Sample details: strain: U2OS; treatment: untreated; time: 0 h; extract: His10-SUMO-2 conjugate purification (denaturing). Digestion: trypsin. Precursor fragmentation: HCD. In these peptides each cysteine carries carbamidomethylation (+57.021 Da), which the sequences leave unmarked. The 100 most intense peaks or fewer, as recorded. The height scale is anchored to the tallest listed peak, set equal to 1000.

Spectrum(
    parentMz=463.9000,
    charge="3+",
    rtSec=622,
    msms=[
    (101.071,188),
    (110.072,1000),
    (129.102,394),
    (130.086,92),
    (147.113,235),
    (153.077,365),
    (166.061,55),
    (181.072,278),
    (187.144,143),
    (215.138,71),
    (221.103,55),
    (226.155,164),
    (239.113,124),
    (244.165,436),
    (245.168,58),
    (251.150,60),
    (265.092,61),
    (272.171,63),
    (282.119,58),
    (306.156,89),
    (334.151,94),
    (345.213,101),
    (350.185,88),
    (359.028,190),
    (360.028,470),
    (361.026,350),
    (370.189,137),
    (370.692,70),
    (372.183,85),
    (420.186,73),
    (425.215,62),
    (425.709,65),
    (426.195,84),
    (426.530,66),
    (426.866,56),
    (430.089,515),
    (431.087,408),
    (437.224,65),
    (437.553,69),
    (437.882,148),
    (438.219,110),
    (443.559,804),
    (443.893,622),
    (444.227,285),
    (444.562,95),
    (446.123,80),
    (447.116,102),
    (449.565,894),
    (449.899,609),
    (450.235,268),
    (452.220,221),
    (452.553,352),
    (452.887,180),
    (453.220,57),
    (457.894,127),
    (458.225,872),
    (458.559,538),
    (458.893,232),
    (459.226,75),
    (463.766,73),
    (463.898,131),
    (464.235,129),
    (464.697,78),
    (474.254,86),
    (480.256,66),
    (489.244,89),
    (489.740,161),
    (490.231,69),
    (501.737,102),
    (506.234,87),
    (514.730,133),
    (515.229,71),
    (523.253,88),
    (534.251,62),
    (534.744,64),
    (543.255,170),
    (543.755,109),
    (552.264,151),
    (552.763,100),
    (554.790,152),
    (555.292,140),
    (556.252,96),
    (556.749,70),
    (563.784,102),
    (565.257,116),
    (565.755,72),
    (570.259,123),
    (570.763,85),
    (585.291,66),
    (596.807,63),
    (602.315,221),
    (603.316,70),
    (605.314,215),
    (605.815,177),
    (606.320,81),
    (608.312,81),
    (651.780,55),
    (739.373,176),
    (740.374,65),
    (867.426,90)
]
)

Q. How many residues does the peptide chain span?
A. 11 residues in total.

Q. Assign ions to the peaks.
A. 147.113 y1 | 244.165 y2 | 345.213 y3 | 474.254 y4 | 602.315 y5 | 739.373 y6 | 370.189 y6^2 | 867.426 y7 | 554.790 y9^2 | 605.314 y10^2 | 181.072 b1 | 282.119 b2 | 129.102 y1-H2O | 130.086 y1-NH3 | 226.155 y2-H2O | 585.291 y5-NH3 | 425.215 y7-H2O^2 | 425.709 y7-NH3^2 | 489.244 y8-H2O^2 | 489.740 y8-NH3^2 | 596.807 y10-NH3^2 | 506.234 b4-NH3 | 514.730 b8-NH3^2 | 565.257 b9-NH3^2 | 153.077 a1 | 457.894 p-H2O^3 | 458.225 p-NH3^3 | 463.898 p^3 | 187.144 int(TL-CO) | 215.138 int(TL) | 101.071 immonium Q | 110.072 immonium H | 245.168 y2 M+1 | 370.692 y6^2 M+1 | 458.559 p-NH3^3 M+1 | 458.893 p-NH3^3 M+2 | 459.226 p-NH3^3 M+3 | 464.235 p^3 M+1 | 515.229 b8-NH3^2 M+1 | 555.292 y9^2 M+1 | 565.755 b9-NH3^2 M+1 | 603.316 y5 M+1 | 605.815 y10^2 M+1 | 606.320 y10^2 M+2 | 740.374 y6 M+1

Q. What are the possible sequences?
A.
- [Carbamyl]-HTLQQHQETPK (near certain, 99%)

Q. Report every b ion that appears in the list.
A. b1 and b2.

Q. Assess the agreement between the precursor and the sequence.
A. The theoretical value, m/z 463.9005, yields a relative error of -1.1 ppm.